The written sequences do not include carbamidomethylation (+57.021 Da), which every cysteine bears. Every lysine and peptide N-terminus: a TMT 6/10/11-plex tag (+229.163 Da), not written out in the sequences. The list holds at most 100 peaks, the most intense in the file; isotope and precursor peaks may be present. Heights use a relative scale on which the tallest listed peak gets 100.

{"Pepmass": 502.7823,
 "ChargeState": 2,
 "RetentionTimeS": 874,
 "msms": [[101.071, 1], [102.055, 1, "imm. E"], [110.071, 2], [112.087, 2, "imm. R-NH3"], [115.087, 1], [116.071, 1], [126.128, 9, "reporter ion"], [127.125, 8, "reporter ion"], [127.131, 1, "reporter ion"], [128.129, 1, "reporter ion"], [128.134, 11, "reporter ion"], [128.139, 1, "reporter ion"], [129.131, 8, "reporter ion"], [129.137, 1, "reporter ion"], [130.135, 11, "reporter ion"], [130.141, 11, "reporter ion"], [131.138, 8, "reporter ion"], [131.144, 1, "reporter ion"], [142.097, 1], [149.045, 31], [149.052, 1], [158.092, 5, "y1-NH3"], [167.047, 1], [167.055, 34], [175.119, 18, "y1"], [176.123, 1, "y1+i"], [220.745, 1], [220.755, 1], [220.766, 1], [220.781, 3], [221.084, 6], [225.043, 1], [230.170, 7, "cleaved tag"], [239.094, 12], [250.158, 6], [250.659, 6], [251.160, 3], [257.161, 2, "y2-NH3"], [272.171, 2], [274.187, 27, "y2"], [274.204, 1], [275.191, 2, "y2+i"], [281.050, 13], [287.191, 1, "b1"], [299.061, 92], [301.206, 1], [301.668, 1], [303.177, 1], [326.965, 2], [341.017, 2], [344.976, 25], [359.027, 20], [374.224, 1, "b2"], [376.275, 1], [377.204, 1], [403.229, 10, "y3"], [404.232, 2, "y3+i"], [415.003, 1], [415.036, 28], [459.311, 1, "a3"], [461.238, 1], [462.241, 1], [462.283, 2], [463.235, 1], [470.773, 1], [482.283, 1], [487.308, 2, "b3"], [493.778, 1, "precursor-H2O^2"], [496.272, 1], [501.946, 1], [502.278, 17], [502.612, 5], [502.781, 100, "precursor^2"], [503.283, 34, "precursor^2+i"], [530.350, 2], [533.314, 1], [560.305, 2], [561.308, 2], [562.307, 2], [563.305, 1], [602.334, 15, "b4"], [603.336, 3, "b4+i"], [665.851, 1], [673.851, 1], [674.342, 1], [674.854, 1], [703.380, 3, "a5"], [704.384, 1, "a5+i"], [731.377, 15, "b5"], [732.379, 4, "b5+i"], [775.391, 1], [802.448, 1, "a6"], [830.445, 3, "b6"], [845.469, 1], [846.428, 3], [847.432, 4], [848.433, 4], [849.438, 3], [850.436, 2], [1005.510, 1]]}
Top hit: GSIDEVR
Confidence: very high
Alternative assignments: none found
Monoisotopic mass: 1003.5501 Da; Precursor mass error: -0.1 ppm; Backbone bonds with an ion: 6 of 6; Residues whose order the peaks leave open: none

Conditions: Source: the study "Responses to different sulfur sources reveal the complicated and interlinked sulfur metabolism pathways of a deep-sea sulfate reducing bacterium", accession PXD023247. The sample was prepared from Oceanidesulfovibrio marinus. Sample details: run type: fraction series; strain: CS1; material: cells. The peptides come from proteins digested with trypsin. The instrument in this experiment was Q Exactive Plus; ions were fragmented by HCD.